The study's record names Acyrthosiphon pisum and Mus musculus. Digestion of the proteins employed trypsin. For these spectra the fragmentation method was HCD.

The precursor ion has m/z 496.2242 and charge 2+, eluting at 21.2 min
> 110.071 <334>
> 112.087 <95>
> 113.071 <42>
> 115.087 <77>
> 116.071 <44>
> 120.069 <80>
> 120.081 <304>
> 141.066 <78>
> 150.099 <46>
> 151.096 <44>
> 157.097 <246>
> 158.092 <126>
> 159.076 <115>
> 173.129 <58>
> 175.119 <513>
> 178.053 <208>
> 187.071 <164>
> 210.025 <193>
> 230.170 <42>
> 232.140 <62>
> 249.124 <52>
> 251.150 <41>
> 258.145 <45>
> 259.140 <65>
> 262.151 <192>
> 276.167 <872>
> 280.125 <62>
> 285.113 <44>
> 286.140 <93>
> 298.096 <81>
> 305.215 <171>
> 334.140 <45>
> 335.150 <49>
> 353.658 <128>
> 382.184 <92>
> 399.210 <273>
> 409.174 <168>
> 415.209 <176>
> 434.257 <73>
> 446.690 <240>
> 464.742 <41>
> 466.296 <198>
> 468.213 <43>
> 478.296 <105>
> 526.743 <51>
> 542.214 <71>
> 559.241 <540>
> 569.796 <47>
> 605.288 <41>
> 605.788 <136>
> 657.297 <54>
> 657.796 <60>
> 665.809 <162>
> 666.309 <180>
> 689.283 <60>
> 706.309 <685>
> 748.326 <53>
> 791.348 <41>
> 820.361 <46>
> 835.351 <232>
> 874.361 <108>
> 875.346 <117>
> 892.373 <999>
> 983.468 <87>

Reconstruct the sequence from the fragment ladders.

Converting the precursor at m/z 496.2242 (2+) to neutral mass gives 990.434 Da.

Reading from the C-terminal end, the y series starts at water plus a proton (19.018):
y1 175.119: +156.101 = R
y2 262.151: +87.032 = S
y3 399.210: +137.059 = H
y4 559.241: +160.031 = C(+57.02)
y5 706.309: +147.068 = F
y6 835.351: +129.042 = E
y7 892.373: +57.022 = G
From the last y ion to the intact peptide (MH+): 99.07 = V

Here is the b series, read from the N-terminus and starting from a proton (1.007):
b 157.097: +156.090 = a gap (could be R, or G + V, in either order)
b 286.140: +129.043 = E

The peptide assignment is VGEFC(+57.02)HSR, for which the calculated mass is 990.434 Da.

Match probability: 0.99
Ions assigned:
y1: 175.119
y2: 262.151
y3: 399.210
y4: 559.241
y4++: 280.125
y5: 706.309
y5++: 353.658
y6: 835.351
y7: 892.373
y7++: 446.690
b2: 157.097
b3: 286.140
y1-NH3: 158.092
y3-NH3: 382.184
y4-NH3: 542.214
y5-NH3: 689.283
y7-H2O: 874.361
y7-NH3: 875.346
a3: 258.145
internal GE-CO: 159.076
internal GE: 187.071
internal C(+57.02)H: 298.096
internal GEF: 334.140
Imm-H: 110.071
Imm-R-NH3: 112.087
Imm-F: 120.081